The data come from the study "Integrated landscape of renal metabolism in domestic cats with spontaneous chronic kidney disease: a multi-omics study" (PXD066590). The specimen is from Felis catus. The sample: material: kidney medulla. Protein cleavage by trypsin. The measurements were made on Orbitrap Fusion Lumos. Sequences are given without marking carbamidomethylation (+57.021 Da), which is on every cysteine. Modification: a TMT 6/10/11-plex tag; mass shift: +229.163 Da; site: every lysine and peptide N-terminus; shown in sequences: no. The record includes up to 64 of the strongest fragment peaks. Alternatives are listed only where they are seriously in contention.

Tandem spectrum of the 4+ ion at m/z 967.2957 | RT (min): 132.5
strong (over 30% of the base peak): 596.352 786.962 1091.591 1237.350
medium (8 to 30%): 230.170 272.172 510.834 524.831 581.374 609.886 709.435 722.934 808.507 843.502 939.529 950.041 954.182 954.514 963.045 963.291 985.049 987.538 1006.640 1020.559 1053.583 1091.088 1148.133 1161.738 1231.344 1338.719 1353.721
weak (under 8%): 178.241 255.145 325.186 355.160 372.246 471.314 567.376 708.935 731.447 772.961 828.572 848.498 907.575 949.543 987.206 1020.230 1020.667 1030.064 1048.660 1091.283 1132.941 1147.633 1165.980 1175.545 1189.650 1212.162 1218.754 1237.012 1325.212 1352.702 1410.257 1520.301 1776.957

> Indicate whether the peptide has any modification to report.
None to report.

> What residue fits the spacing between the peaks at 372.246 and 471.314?
The peaks are 99.068 apart, matching valine (V) with residue mass 99.068.

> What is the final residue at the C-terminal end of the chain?
Arginine (R).

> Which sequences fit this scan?
1. AAVKGYLGPEQLPDCLKGCDVVVIPAGVPR, almost certain, 99%

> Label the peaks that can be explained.
230.170,intact tag
255.145,y2-NH3+
272.172,y2+
325.186,int(PAGV)
355.160,int(PEQ)
372.246,b2+
471.314,b3+
524.831,b6++
581.374,b7++
596.352,y6+
609.886,b8++
709.435,y7+
722.934,b10++
786.962,b11++
808.507,y8+
828.572,b4+
843.502,b12++
848.498,y14++
907.575,y9+
949.543,b14++
950.041,b14++ isotope
954.182,b20+++
954.514,b20+++ isotope
963.045,prec-NH3++++
963.291,prec-NH3++++ isotope
985.049,y16++
987.206,b21+++
987.538,b21+++ isotope
1006.640,y10+
1020.230,b22+++
1020.559,b15-H2O++
1020.667,a6+
1048.660,b6+
1091.088,y18++
1091.591,y18++ isotope
1147.633,y19++
1148.133,y19++ isotope
1161.738,b7+
1165.980,b27+++
1218.754,b8+
1231.344,b29+++
1338.719,y13+

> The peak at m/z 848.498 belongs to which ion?
The peak at m/z 848.498 is y14++: the last 14 residues (KGCDVVVIPAGVPR), charge 2+.